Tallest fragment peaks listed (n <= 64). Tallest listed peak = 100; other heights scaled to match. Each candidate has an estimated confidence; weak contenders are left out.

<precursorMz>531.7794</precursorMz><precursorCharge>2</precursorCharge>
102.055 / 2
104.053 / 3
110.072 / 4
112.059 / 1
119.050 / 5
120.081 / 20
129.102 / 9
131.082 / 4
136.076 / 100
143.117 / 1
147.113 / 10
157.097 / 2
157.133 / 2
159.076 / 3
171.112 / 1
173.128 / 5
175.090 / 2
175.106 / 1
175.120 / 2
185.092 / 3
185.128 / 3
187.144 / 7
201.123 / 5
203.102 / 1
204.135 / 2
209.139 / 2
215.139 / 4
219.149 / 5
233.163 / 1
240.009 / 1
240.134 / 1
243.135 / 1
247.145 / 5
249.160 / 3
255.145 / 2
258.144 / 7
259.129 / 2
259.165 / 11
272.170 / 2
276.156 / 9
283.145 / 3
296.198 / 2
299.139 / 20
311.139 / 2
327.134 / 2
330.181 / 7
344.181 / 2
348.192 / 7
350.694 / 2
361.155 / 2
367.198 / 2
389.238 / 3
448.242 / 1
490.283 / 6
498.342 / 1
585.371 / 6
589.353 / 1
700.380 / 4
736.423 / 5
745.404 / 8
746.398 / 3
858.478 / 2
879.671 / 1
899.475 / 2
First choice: YYFVTIEK (0.99)
Calculated mass: 1061.5433 Da
Intensity explained: 72%
From protein: Putative amidase domain-containing protein (TPE_0025, S5ZWY1)
Precursor neutral mass: 1061.544 Da
Ion assignments: 147.113 y1; 276.156 y2; 389.238 y3; 490.283 y4; 589.353 y5; 736.423 y6; 899.475 y7; 327.134 b2; 129.102 y1-H2O; 258.144 y2-H2O; 259.129 y2-NH3; 299.139 a2; 173.128 internal VT-CO; 187.144 internal TI-CO; 201.123 internal VT; 215.139 internal TI; 219.149 internal FV-CO; 243.135 internal IE; 247.145 internal FV; 283.145 internal YF-CO; 311.139 internal YF; 330.181 internal FVT-H2O; 344.181 internal TIE; 348.192 internal FVT; 102.055 imm E; 120.081 imm F; 136.076 imm Y

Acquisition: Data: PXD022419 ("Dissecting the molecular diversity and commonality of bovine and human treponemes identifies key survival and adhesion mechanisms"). Sample conditions: organism: Treponema pedis; material: cell pellet. Cleavage enzyme: trypsin. Instrument for these spectra: Q Exactive.